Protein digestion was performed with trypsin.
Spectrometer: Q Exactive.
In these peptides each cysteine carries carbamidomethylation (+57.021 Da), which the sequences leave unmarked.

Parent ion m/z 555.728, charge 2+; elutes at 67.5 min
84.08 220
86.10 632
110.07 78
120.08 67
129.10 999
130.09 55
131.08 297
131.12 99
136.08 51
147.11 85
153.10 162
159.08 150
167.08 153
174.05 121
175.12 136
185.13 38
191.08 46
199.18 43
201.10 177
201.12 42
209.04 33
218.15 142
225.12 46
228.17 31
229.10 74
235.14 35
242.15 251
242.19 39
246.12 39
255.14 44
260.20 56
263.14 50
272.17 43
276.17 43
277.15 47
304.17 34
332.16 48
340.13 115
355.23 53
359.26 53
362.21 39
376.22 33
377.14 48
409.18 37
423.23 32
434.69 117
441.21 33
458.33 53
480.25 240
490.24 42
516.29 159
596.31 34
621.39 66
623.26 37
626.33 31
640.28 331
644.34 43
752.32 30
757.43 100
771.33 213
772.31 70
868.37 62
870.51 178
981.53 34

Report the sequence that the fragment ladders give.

The precursor at m/z 555.728, charge 2+, has a neutral mass of 1109.441 Da.

y fragments, read from the C-terminus, starting with one water and one proton (19.018):
y1 175.12: +156.10 = R
y2 276.17: +101.05 = T
y3 423.23: +147.06 = F
y4 480.25: +57.02 = G
y5 640.28: +160.03 = C(+57.02)
y6 771.33: +131.05 = M
y7 868.37: +97.04 = P
Last y ion to whole peptide (MH+): 242.08 = a stretch of undetermined residues

From these steps alone: (242.08 Da)PMCGFTR.

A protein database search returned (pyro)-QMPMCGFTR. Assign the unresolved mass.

The gap of 242.08 is (pyro)-QM, calculated 242.073.
Its calculated mass is 1109.446 Da, and the precursor gives 1109.441.

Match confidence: 0.99
Interpreted peaks: 120.08 (immonium F) | 175.12 (y1) | 276.17 (y2) | 340.13 (b3) | 423.23 (y3) | 434.69 (y7^2) | 480.25 (y4) | 623.26 (y5-NH3) | 640.28 (y5) | 771.33 (y6) | 868.37 (y7)
Likely co-fragmented peptide: LQLLQPFPR/2 at m/z 556.33, with 242.15 (b2) | 272.17 (y2) | 355.23 (b3) | 516.29 (y4) | 757.43 (y6) | 870.51 (y7)